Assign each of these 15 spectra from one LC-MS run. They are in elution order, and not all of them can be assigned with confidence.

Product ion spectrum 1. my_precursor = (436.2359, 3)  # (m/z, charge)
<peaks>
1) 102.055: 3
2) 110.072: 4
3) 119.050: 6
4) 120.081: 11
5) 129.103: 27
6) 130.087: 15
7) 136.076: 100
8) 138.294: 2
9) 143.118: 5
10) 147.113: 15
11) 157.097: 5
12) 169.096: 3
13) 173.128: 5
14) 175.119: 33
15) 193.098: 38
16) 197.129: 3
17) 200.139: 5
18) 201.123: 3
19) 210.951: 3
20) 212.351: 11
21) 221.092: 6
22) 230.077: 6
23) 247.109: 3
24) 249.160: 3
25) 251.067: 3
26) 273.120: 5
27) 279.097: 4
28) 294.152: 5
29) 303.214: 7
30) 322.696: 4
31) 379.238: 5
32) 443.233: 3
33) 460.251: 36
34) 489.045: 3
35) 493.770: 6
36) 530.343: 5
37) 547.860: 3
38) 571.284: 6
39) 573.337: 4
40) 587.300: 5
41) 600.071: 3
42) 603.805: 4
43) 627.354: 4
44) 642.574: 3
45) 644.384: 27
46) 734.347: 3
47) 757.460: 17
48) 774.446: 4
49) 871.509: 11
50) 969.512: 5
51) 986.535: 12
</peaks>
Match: VGYDNLNNIKR at M+1 (99%)
Bond coverage: 9 of 10; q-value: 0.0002; Species: Clostridioides difficile; Order taken from the database: N8-I9
Fragment annotation: 129.103 a2, 136.076 imm(Y), 157.097 b2, 175.119 y1, 193.098 internal-GY-28, 200.139 y3-17^2+, 221.092 internal-GY, 230.077 internal-DN, 279.097 internal-YD, 303.214 y2, 322.696 y5^2+, 379.238 y6^2+, 493.770 y8^2+, 530.343 y4, 603.805 y10^2+, 627.354 y5-17, 644.384 y5, 757.460 y6, 871.509 y7, 969.512 y8-17, 986.535 y8

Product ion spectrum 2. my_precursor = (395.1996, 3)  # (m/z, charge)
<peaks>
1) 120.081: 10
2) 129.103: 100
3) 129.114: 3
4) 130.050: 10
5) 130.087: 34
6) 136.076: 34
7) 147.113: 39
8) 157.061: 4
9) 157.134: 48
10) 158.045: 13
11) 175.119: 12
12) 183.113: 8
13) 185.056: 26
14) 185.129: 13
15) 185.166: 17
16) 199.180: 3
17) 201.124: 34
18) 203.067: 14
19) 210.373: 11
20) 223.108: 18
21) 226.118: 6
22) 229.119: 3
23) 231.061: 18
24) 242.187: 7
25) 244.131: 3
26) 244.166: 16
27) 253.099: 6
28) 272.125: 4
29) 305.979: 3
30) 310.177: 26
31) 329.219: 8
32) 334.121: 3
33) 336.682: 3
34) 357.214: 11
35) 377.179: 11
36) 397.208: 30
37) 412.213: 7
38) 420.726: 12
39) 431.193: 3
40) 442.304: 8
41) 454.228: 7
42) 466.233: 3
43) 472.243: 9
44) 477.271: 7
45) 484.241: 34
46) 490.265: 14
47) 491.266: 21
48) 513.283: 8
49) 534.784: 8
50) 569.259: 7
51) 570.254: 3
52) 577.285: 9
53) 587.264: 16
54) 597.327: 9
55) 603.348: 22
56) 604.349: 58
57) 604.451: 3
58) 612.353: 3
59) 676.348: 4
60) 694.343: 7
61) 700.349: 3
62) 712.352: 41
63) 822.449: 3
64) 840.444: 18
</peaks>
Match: N(deam)DIKDLSSYK (99%)
Bond coverage: 9 of 9; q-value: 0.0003; Species: Clostridioides difficile; Order taken from the database: none
Fragment annotation: 129.103 y1-18, 130.087 y1-17, 136.076 imm(Y), 147.113 y1, 183.113 internal-LS-18, 201.124 internal-LS, 203.067 a2, 229.119 internal-DI, 231.061 b2, 242.187 internal-IK, 244.131 internal-KD, 310.177 y2, 357.214 internal-DIK, 397.208 y3, 412.213 y7-17^2+, 420.726 y7^2+, 454.228 b4-18, 466.233 y4-18, 472.243 b4, 477.271 y8^2+, 484.241 y4, 534.784 y9^2+, 569.259 b5-18, 587.264 b5, 597.327 y5, 694.343 y6-18, 700.349 b6, 712.352 y6, 822.449 y7-18, 840.444 y7

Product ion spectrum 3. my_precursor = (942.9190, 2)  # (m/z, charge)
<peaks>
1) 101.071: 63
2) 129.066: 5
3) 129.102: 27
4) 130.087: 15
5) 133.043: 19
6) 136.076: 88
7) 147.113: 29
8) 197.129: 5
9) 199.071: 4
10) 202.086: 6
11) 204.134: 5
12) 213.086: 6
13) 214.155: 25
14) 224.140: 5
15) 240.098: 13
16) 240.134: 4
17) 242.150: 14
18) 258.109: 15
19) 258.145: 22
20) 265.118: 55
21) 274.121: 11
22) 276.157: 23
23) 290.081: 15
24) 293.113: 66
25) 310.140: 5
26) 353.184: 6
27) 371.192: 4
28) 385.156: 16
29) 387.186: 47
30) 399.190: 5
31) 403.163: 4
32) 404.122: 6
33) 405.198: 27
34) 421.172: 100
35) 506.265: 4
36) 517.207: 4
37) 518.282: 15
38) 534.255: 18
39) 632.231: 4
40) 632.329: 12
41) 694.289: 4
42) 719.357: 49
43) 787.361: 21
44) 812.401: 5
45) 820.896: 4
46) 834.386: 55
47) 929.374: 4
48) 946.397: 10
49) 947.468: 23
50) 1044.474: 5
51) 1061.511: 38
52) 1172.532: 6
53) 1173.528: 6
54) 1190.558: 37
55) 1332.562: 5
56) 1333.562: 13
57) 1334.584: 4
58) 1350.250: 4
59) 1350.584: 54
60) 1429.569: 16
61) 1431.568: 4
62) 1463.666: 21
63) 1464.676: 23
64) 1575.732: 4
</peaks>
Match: YEQLC(cam)ENLDSNIEEK at M+1 (99%)
Bond coverage: 13 of 14; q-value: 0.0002; Species: Clostridioides difficile; Order taken from the database: Y1-E2
Fragment annotation: 101.071 imm(Q), 129.102 y1-18, 130.087 y1-17, 133.043 imm(C(cam)), 136.076 imm(Y), 147.113 y1, 214.155 internal-QL-28, 240.098 internal-EQ-18, 242.150 internal-QL, 258.109 internal-EQ, 258.145 y2-18, 265.118 a2, 274.121 internal-LC(cam), 276.157 y2, 290.081 internal-C(cam)E, 293.113 b2, 353.184 internal-EQL-18, 371.192 internal-EQL, 387.186 y3-18, 403.163 b3-18, 404.122 internal-C(cam)EN, 405.198 y3, 421.172 b3, 506.265 a4, 517.207 internal-LC(cam)EN, 518.282 y4, 534.255 b4, 632.329 y5, 694.289 b5, 719.357 y6, 787.361 y13-18^2+, 834.386 y7, 947.468 y8, 1061.511 y9, 1173.528 y10-17, 1190.558 y10, 1333.562 y11-17, 1350.584 y11, 1463.666 y12, 1464.676 y12 iso1

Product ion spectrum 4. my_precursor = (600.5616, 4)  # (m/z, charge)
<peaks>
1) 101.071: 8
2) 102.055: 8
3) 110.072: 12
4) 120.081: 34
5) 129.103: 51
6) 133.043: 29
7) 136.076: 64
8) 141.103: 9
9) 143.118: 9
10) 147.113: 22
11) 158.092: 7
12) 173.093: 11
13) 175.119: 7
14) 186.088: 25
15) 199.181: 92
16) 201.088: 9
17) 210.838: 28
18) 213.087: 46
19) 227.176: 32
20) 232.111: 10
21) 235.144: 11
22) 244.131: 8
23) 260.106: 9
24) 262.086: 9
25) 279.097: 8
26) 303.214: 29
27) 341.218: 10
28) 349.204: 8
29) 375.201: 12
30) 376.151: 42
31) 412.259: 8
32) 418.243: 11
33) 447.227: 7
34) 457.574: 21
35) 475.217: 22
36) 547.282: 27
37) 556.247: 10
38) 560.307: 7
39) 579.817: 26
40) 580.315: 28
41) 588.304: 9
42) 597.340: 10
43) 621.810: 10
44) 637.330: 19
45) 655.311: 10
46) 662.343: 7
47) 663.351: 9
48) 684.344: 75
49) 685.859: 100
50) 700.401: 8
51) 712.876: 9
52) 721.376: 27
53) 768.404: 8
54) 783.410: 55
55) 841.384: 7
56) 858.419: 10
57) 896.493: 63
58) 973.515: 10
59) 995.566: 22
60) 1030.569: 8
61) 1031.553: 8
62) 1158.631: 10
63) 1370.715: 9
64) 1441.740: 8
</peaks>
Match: LINAGQTC(cam)VAPDYVLVHEDRK at M+1 (99%)
Bond coverage: 17 of 20; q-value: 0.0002; Species: Clostridioides difficile; Order taken from the database: G5-Q6, T7-C8
Fragment annotation: 101.071 imm(Q), 102.055 imm(E), 110.072 imm(H), 129.103 y1-18, 133.043 imm(C(cam)), 136.076 imm(Y), 147.113 y1, 158.092 internal-NA-28, 186.088 internal-NA, 199.181 a2, 213.087 internal-PD, 227.176 b2, 232.111 internal-C(cam)V-28, 260.106 internal-C(cam)V, 262.086 internal-TC(cam), 279.097 internal-DY, 303.214 y2, 341.218 b3, 376.151 internal-PDY, 412.259 b4, 418.243 y3, 457.574 y11^3+, 475.217 internal-PDYV, 547.282 y4, 579.817 y9^2+, 580.315 b6-17, 588.304 internal-PDYVL, 597.340 b6, 637.330 y10^2+, 684.344 y5, 685.859 y11^2+, 721.376 y12^2+, 783.410 y6, 841.384 b8-17, 858.419 b8, 896.493 y7, 995.566 y8, 1158.631 y9, 1370.715 y11, 1441.740 y12

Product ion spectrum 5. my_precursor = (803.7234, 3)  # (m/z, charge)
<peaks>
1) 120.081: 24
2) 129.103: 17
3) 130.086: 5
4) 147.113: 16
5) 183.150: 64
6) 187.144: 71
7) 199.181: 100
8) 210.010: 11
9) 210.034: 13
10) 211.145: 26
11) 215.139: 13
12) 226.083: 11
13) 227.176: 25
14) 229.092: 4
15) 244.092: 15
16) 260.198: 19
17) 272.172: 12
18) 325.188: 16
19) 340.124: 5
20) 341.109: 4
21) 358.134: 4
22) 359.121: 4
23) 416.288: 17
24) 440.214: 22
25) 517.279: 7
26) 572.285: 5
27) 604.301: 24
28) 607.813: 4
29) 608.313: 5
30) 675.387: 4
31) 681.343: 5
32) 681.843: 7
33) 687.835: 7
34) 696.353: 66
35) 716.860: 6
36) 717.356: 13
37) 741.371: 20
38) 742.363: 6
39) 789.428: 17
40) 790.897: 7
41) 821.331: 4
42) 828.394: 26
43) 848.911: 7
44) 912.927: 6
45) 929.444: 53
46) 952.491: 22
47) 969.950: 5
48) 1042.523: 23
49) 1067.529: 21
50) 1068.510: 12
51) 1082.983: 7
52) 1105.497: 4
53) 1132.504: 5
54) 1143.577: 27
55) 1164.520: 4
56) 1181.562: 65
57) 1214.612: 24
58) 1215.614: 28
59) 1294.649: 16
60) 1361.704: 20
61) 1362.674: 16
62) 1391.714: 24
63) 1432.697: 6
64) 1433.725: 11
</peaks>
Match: LIENNEDFAFATITSHSGSTPR at M+2 (85%); LIENN(deam)EDFAFATITSHSGSTPR at M+1 (15%)
The extra dalton could be deamidation or an isotope peak.
Bond coverage: 12 of 21; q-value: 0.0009; Species: Clostridioides difficile; Order taken from the database: E3-F8, G18-T20, P21-R22
Fragment annotation (best match): 120.081 imm(F), 199.181 a2, 227.176 b2, 272.172 y2, 340.124 internal-ENN-18, 341.109 internal-NED-18, 358.134 internal-ENN, 359.121 internal-NED, 517.279 y5, 572.285 y11^2+, 604.301 y6, 607.813 y12^2+, 608.313 y12^2+ iso1, 681.343 y13^2+, 681.843 y13^2+ iso1, 716.860 y14^2+, 717.356 y14^2+ iso1, 741.371 y7, 828.394 y8, 929.444 y9, 1042.523 y10, 1068.510 b20^2+, 1143.577 y11, 1214.612 y12, 1215.614 y12 iso1, 1361.704 y13, 1432.697 y14

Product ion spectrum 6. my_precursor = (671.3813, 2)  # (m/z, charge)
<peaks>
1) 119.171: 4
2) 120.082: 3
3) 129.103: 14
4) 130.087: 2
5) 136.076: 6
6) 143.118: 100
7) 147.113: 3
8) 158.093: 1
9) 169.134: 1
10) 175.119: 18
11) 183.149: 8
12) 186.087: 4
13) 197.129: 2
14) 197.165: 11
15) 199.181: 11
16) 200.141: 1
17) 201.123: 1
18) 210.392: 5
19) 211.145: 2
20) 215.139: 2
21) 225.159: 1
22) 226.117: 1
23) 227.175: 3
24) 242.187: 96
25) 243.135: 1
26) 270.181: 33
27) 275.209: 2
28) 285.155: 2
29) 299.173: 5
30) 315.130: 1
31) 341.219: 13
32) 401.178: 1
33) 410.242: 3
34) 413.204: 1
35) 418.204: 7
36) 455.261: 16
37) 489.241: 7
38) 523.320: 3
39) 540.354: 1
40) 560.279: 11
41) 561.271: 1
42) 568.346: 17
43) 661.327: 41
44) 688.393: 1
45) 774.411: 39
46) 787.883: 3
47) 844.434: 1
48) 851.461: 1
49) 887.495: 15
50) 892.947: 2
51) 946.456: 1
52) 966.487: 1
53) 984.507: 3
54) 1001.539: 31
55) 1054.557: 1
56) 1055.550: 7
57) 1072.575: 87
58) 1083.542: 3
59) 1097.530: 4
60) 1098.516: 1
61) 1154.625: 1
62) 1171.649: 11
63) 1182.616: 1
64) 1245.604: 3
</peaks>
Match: (cam)-LVANLITAAGADR (85%)
Bond coverage: 10 of 12; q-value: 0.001; Species: Clostridioides difficile; Order taken from the database: G10-D12
Fragment annotation: 143.118 a1, 158.093 y1-17, 175.119 y1, 186.087 internal-AN, 197.129 internal-IT-18, 199.181 internal-LI-28, 215.139 internal-IT, 227.175 internal-LI, 242.187 a2, 270.181 b2, 285.155 internal-VAN, 299.173 internal-ANL, 315.130 internal-AGAD, 341.219 b3, 401.178 y4-17, 418.204 y4, 455.261 b4, 489.241 y5, 540.354 a5, 560.279 y6, 568.346 b5, 661.327 y7, 774.411 y8, 887.495 y9, 984.507 y10-17, 1001.539 y10, 1054.557 y11-18, 1055.550 y11-17, 1072.575 y11, 1154.625 y12-17, 1171.649 y12

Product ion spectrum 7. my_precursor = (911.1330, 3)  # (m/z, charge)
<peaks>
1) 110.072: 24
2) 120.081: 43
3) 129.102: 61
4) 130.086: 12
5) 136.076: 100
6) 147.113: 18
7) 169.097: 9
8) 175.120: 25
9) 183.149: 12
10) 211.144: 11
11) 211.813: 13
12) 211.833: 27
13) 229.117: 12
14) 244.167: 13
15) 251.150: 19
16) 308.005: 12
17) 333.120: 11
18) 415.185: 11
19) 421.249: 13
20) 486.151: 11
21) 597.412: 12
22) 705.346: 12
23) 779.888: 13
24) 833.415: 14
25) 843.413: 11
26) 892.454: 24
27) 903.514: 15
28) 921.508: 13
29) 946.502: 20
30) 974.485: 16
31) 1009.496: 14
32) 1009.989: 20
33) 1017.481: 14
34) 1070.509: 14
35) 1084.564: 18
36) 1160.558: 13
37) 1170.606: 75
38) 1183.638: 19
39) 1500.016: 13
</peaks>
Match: GIIHLGATSAYVGDNTDVIQMNEALK at M+1 (90%)
Bond coverage: 10 of 25; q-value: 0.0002; Species: Clostridioides difficile; Order taken from the database: G1-H4, L5-G6, A7-A10, G13-D17, M21-L25
Fragment annotation: 110.072 imm(H), 129.102 y1-18, 130.086 y1-17, 136.076 imm(Y), 147.113 y1, 421.249 b4, 705.346 y6, 833.415 y7, 843.413 b17^2+, 903.514 b10-18, 921.508 b10, 946.502 y8, 1070.509 y20^2+, 1084.564 b11, 1183.638 b12

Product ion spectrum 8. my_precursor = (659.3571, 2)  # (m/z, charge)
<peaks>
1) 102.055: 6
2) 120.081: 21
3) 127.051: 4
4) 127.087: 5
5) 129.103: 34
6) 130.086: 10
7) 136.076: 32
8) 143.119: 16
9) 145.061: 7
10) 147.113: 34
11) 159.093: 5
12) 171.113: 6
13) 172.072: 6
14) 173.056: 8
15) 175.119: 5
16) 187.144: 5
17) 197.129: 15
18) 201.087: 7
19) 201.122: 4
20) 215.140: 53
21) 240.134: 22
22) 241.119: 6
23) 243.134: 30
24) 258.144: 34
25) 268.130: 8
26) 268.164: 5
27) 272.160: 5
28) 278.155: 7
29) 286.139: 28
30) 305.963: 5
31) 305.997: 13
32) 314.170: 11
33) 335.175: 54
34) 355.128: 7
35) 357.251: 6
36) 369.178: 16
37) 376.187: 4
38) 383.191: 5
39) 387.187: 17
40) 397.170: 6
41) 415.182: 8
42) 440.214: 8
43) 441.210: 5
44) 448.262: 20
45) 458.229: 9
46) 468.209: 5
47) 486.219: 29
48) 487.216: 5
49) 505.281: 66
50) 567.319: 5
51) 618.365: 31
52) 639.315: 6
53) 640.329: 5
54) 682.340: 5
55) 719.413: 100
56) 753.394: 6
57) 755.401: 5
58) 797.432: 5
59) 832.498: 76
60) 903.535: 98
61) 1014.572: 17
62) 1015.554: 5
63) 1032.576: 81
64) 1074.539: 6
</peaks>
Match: N(deam)GIEAITLGIGMK (98%)
Bond coverage: 11 of 12; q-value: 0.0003; Species: Clostridioides difficile; Order taken from the database: N1-G2
Fragment annotation: 102.055 imm(E), 129.103 y1-18, 130.086 y1-17, 143.119 internal-GI-28, 145.061 a2, 147.113 y1, 171.113 internal-GI, 173.056 b2, 187.144 internal-IT-28, 197.129 internal-IT-18, 201.087 internal-EA, 215.140 internal-IT, 243.134 internal-IE, 258.144 a3, 268.130 b3-18, 272.160 internal-TLG, 278.155 y2, 286.139 b3, 314.170 internal-IEA, 335.175 y3, 387.187 a4, 397.170 b4-18, 415.182 b4, 448.262 y4, 468.209 b5-18, 486.219 b5, 505.281 y5, 618.365 y6, 682.340 b7-18, 719.413 y7, 832.498 y8, 903.535 y9, 1014.572 y10-18, 1015.554 y10-17, 1032.576 y10

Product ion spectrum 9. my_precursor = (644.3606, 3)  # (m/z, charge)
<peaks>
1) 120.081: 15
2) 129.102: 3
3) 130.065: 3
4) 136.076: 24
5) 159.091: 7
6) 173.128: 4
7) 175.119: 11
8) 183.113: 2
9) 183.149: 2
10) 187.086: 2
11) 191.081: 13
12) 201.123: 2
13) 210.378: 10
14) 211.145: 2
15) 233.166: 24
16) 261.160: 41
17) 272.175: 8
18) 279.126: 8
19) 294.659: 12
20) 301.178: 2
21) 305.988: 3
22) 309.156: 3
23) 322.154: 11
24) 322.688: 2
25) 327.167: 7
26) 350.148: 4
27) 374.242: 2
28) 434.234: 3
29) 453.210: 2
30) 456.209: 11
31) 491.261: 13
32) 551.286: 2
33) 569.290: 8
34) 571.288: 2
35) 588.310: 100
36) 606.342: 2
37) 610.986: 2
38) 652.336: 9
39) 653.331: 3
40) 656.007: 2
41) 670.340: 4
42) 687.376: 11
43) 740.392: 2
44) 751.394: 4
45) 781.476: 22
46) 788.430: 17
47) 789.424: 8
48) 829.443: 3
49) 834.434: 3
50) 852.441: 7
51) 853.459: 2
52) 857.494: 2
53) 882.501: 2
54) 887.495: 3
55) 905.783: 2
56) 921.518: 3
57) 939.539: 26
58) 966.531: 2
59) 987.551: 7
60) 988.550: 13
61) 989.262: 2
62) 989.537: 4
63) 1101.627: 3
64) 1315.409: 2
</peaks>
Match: FLIPTQELTVTVPGTASR at M+1 (99%)
Bond coverage: 11 of 17; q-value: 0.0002; Species: Clostridioides difficile; Order taken from the database: F1-L2, P4-E7, T15-S17
Fragment annotation: 120.081 imm(F), 173.128 internal-TV-28, 175.119 y1, 183.113 internal-TV-18, 183.149 internal-IP-28, 201.123 internal-TV, 211.145 internal-IP, 233.166 a2, 261.160 b2, 294.659 y6^2+, 309.156 internal-PTQ-18, 327.167 internal-PTQ, 374.242 b3, 434.234 y4, 456.209 internal-PTQE, 491.261 y5, 569.290 internal-PTQEL, 571.288 y6-17, 588.310 y6, 670.340 y7-17, 687.376 y7, 788.430 y8, 829.443 b7, 887.495 y9, 988.550 y10, 1101.627 y11

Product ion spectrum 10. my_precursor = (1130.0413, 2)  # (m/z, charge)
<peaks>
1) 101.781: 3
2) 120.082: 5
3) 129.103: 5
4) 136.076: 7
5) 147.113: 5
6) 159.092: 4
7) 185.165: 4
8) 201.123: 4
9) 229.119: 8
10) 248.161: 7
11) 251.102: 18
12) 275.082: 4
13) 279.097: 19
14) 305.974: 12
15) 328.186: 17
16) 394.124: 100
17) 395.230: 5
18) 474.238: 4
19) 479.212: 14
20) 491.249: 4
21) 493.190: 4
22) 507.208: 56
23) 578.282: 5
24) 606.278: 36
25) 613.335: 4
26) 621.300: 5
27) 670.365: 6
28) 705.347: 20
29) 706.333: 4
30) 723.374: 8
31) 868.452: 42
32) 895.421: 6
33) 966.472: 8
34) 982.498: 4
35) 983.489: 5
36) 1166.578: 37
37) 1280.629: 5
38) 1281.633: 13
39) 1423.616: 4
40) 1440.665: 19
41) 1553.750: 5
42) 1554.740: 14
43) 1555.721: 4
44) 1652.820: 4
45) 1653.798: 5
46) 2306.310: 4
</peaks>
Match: DYDLVVIC(cam)NPSNPTGFAFTK at M+1 (99%)
Bond coverage: 15 of 19; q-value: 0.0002; Species: Clostridioides difficile; Order taken from the database: D1-Y2, P10-S11, P13-T14, F16-A17
Fragment annotation: 120.082 imm(F), 129.103 y1-18, 136.076 imm(Y), 147.113 y1, 201.123 internal-DL-28, 229.119 internal-DL, 248.161 y2, 251.102 a2, 275.082 internal-C(cam)N, 279.097 b2, 328.186 internal-DLV, 394.124 b3, 395.230 y3, 474.238 internal-PTGFA, 479.212 a4, 491.249 internal-YDLV, 507.208 b4, 578.282 a5, 606.278 b5, 613.335 y5, 621.300 internal-PTGFAF, 670.365 y6, 705.347 b6, 868.452 y8, 982.498 y9, 1166.578 y11, 1280.629 y12, 1281.633 y12 iso1, 1423.616 y13-17, 1440.665 y13, 1553.750 y14, 1652.820 y15

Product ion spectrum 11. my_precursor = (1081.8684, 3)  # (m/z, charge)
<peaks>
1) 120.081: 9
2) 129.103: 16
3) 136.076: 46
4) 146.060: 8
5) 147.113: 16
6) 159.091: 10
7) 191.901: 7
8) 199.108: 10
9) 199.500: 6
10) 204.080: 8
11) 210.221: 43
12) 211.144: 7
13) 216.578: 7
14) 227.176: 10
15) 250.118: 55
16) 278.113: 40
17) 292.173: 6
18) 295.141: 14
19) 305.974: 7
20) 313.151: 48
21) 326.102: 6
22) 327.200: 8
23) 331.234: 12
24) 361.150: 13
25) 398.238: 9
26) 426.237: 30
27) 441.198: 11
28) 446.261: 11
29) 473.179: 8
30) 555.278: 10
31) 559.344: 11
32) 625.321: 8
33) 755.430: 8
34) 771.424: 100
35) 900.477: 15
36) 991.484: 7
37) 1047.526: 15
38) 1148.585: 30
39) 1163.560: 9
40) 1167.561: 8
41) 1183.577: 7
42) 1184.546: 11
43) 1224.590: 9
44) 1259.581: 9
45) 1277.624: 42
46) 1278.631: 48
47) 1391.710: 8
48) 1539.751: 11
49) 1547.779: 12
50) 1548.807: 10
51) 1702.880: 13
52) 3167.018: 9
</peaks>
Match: NYTENYDGKLIEVPTNIETFEPDLDALK at M+2 (90%)
Bond coverage: 11 of 27; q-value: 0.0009; Species: Clostridioides difficile; Order taken from the database: N1-Y2, T3-V13, P14-I17, P22-D23, A26-L27
Fragment annotation: 120.081 imm(F), 129.103 y1-18, 136.076 imm(Y), 147.113 y1, 199.108 internal-PT, 227.176 internal-LI, 250.118 a2, 278.113 b2, 295.141 internal-PTN-18, 313.151 internal-PTN, 331.234 y3, 361.150 b3-18, 426.237 internal-PTNI, 441.198 internal-PDLD, 446.261 y4, 555.278 internal-PTNIE, 559.344 y5, 625.321 internal-PDLDAL, 771.424 y7, 900.477 y8, 1047.526 y9, 1148.585 y10, 1277.624 y11, 1278.631 y11 iso1, 1539.751 b13

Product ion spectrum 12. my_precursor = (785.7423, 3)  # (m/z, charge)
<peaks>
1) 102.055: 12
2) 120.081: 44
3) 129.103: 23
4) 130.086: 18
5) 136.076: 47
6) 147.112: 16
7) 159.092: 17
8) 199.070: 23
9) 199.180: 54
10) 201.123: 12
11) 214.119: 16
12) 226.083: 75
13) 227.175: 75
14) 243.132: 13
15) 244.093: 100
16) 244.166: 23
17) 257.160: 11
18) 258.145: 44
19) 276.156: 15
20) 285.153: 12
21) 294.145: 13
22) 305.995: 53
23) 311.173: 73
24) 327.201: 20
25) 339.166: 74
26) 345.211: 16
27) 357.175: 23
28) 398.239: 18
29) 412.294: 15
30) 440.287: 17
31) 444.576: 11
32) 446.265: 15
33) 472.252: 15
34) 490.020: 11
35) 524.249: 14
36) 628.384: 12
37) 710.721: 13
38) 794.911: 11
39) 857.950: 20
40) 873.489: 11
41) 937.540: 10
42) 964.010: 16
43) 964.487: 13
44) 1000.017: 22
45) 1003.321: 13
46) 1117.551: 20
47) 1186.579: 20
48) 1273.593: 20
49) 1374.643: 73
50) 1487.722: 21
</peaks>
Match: ENLAGGVLLLTSFEDKEYVEK at M+1 (45%); ENIAGGVLLLTSFEDKEYVEK at M+1 (45%)
I/L variants: identical fragment masses.
Fragment annotation (best match): 102.055 a1, 120.081 imm(F), 129.103 y1-18, 130.086 y1-17, 136.076 imm(Y), 147.112 y1, 199.180 internal-LL-28, 214.119 internal-GGV, 226.083 b2-18, 227.175 internal-LL, 244.093 b2, 258.145 y2-18, 276.156 y2, 285.153 internal-AGGV, 327.201 internal-GGVL, 339.166 b3-18, 357.175 b3, 524.249 b6-18, 964.010 y17^2+, 1186.579 y9, 1273.593 y10, 1374.643 y11, 1487.722 y12

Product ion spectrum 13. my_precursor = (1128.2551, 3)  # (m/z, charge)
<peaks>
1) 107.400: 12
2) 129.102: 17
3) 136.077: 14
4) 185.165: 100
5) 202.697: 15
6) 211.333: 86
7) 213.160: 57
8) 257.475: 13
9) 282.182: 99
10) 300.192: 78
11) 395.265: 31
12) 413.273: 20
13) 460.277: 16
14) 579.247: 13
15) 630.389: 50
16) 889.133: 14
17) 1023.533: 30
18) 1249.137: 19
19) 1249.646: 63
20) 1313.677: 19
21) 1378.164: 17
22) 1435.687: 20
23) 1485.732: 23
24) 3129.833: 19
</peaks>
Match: IVSIVDEGAPITTSRN(deam)DVDYIVTEYGIAELK at M+1 (80%); IVSIVDEGAPITTSRNDVDYIVTEYGIAELK at M+2 (10%)
The extra dalton could be deamidation or an isotope peak.
Species: Clostridioides difficile
Fragment annotation (best match): 129.102 y1-18, 136.077 imm(Y), 185.165 a2, 213.160 b2, 282.182 b3-18, 300.192 b3, 395.265 b4-18, 413.273 b4, 460.277 y4, 630.389 y6, 1023.533 y9, 1249.646 y22^2+, 1313.677 y24^2+, 1378.164 y25^2+, 1435.687 y26^2+

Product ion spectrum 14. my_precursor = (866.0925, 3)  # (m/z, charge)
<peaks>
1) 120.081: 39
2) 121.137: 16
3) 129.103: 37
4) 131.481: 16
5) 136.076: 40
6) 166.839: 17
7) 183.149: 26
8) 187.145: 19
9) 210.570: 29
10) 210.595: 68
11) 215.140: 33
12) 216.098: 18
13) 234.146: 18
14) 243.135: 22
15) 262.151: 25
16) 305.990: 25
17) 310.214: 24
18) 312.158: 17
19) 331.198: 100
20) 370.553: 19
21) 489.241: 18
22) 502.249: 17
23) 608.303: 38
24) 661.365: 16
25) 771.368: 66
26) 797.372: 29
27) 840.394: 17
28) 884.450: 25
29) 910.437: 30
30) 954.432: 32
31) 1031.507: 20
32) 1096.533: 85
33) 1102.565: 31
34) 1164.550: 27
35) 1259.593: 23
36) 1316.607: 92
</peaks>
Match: IEGYFTENPILESAFLYGGYPSK at M+1 (99%)
Bond coverage: 11 of 22; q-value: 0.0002; Species: Clostridioides difficile; Order taken from the database: I1-E2, G3-E7, P9-I10, L11-S13, G18-Y20, S22-K23
Fragment annotation: 120.081 imm(F), 129.103 y1-18, 136.076 imm(Y), 215.140 a2, 234.146 y2, 243.135 b2, 331.198 y3, 608.303 y6, 771.368 y7, 840.394 b7, 884.450 y8, 954.432 b8, 1031.507 y9, 1102.565 y10, 1164.550 b10

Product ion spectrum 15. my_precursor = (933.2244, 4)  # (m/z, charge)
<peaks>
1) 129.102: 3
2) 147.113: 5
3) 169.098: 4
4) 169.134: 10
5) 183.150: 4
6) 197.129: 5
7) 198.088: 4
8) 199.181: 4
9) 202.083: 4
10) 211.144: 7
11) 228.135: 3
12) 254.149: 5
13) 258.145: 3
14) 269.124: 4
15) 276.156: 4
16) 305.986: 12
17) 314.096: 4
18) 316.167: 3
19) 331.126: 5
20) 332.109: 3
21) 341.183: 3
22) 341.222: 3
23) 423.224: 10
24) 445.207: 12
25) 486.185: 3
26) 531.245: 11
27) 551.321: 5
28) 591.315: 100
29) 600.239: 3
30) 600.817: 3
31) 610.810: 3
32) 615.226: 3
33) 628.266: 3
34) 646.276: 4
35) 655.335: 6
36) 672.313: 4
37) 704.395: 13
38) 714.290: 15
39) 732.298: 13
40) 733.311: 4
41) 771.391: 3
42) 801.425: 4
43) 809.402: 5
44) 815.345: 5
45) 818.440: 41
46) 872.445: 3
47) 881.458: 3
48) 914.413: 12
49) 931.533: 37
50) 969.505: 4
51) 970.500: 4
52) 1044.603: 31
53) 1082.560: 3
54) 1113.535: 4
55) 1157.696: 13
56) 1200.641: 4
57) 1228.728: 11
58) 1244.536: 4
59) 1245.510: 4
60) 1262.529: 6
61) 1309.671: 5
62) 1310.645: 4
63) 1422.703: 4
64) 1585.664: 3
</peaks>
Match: GGTAN(deam)C(cam)AVTVSNEPVGSPLITDDATAAILLNIPAFEK at M+2 (90%)
Bond coverage: 12 of 36; Species: Clostridioides difficile; Order taken from the database: G1-V8, T9-E13, P14-A26, P33-A34
Fragment annotation: 129.102 y1-18, 147.113 y1, 169.098 internal-PA, 169.134 internal-PV-28, 183.150 internal-PL-28, 197.129 internal-PV, 198.088 b3-18, 202.083 internal-SN, 211.144 internal-PL, 228.135 internal-LN, 254.149 internal-PVG, 258.145 y2-18, 269.124 b4-18, 276.156 y2, 314.096 internal-TDD-18, 316.167 internal-PAF, 331.126 internal-SNE, 332.109 internal-TDD, 341.183 internal-PVGS, 423.224 y3, 445.207 internal-PAFE, 551.321 internal-PVGSPL, 591.315 y5, 615.226 b7-18, 655.335 internal-PLITDD, 704.395 y6, 714.290 b8-18, 732.298 b8, 801.425 y7-17, 815.345 b9-18, 818.440 y7, 914.413 b10-18, 931.533 y8, 1044.603 y9, 1157.696 y10, 1228.728 y11, 1244.536 b13-18, 1245.510 b13-17, 1262.529 b13, 1585.664 b17-17

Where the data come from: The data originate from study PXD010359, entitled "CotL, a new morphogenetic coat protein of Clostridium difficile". Sample organism: Clostridioides difficile 630. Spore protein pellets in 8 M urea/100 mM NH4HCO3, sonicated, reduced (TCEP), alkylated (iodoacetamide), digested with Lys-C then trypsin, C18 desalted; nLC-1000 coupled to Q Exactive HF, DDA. The protease used was trypsin. Instrument = Q Exactive HF; fragmentation = HCD.